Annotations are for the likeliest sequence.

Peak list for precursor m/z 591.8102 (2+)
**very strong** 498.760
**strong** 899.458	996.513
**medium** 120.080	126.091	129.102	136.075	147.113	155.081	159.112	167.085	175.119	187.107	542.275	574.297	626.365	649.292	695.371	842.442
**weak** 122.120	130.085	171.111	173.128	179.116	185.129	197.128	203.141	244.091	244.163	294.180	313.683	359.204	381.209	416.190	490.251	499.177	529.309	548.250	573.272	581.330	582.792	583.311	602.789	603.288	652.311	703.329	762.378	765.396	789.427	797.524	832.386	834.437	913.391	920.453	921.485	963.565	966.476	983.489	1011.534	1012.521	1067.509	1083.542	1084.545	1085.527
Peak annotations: {"y(1) +K": 147.113, "y(2) +F": 294.180, "y(3) +S": 381.209, "y(5) +SL": 581.330, "y(6) +N": 695.371, "y(7) +F": 842.442, "y(8) +G": 899.458, "y(9) +P": 996.513, "y(9)^2": 498.760, "y(10) +S": 1083.542, "y(10)^2": 542.275, "b(2) +VS": 187.107, "y(1)-H2O": 129.102, "y(1)-NH3": 130.085, "y(9)-NH3^2": 490.251, "a(2)": 159.112, "internal PG": 155.081, "internal PGFN": 416.190, "Imm-F": 120.080, "y(10) iso1": 1084.545}
Sequences that fit:
* VSPGFNSLSFK [confident, 99%]
Formula: C55H83N13O16
Calculated monoisotopic mass: 1181.6081 Da
Precursor mass error: -1.9 ppm
Share of listed intensity explained: 65%
Cleavages seen: 9 of 10
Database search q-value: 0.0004
Protein: TLC domain-containing protein 4 (TLCD4, Q96MV1)
Location: 34-44
Species: Homo sapiens
Stretches of unproven order: S7-L8

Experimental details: The specimen is from Homo sapiens. Proteolysis was carried out with trypsin. The fragmentation method was HCD, and the measurements were made on Orbitrap Fusion Lumos.